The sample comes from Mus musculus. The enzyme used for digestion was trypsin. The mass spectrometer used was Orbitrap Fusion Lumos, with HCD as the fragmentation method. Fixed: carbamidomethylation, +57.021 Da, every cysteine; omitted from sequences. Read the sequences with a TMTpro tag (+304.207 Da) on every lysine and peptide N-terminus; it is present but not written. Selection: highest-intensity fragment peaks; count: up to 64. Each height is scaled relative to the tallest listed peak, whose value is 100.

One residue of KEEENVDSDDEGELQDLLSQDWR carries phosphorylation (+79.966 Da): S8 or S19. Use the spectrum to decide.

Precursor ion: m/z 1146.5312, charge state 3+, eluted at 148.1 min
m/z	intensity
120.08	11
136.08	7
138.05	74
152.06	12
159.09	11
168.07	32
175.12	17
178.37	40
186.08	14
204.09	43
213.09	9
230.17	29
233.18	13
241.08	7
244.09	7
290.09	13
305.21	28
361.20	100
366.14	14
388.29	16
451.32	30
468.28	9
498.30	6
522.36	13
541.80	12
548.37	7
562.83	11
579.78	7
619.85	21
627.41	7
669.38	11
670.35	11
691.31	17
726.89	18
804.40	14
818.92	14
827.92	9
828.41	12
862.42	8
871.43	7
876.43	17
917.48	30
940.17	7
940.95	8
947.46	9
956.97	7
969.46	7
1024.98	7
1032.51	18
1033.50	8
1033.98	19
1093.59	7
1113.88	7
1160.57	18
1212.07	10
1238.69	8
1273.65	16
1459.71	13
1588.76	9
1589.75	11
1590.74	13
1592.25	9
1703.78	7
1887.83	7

What is seen for y7 at 917.48, y8 at 1032.51 and y9 at 1160.57 fits S8 and does not fit S19. The site of modification is S8; the peptide is KEEENVDS[+79.9663]DDEGELQDLLSQDWR.

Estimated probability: 99%
Fragment annotation: y1 175.12; y2 361.20; y5 691.31; y6 804.40; y7 917.48; y8 1032.51; y9 1160.57; y10 1273.65; y12 1459.71; y13 1588.76; y14 1703.78; b3^2 498.30; b4^2 562.83; b5 1238.69; b5^2 619.85; b6^2 669.38; b7^2 726.89; y16-H3PO4 1887.83; b9-H3PO4^2 818.92; b10-H3PO4^2 876.43; b11-H3PO4^2 940.95; b12-H3PO4^2 969.46; b13-H3PO4^2 1033.98; b16-H3PO4^2 1212.07; prec-H3PO4^3 1113.88; int EN 244.09; W immonium 159.09; tag ion 305.21; y13 iso1 1589.75